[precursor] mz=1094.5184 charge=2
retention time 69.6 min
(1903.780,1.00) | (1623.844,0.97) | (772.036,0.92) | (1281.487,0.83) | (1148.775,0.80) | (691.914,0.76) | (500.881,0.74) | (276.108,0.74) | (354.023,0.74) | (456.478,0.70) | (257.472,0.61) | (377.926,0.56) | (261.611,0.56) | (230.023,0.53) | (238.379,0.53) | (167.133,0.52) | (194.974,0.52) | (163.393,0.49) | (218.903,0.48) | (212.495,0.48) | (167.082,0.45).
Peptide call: MC(+57.02)IC(+57.02)QRQGSSFAMSKAAVR
Probability: 60%
Other candidates: none found
Measured neutral mass: 2187.022 Da
Fragment annotation: 1623.844: y(15)

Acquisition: Protease: trypsin. Acquisition: HCD on Q Exactive.